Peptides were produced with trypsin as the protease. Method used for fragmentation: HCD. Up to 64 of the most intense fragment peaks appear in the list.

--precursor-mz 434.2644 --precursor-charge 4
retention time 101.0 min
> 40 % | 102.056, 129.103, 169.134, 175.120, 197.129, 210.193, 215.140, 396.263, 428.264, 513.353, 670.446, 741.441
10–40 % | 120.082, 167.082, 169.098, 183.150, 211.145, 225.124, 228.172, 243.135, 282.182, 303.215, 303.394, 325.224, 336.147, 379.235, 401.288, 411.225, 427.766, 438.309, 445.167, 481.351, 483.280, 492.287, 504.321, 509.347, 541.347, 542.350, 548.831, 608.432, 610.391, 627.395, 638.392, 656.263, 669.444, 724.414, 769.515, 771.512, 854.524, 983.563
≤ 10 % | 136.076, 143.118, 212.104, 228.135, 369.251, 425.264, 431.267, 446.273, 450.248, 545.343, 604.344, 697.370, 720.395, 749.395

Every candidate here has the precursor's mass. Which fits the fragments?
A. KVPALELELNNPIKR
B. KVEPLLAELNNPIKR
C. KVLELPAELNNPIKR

The answer is A.

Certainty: near certain, 99%
Fragment assignments: E immonium 102.056; y(1) 175.120; b(2)-NH3 211.145; b(2) 228.172; int. PAL 282.182; y(2) 303.215; b(3) 325.224; b(4)-NH3 379.235; b(4) 396.263; int. PALE 411.225; y(7)++ 427.766; a(5) 481.351; y(8)-H2O++ 483.280; y(8)++ 492.287; b(5) 509.347; y(4) 513.353; y(9)++ 548.831; y(10)-H2O++ 604.344; a(6) 610.391; y(5) 627.395; b(6) 638.392; y(6)-NH3 724.414; y(6) 741.441; y(7) 854.524; y(8) 983.563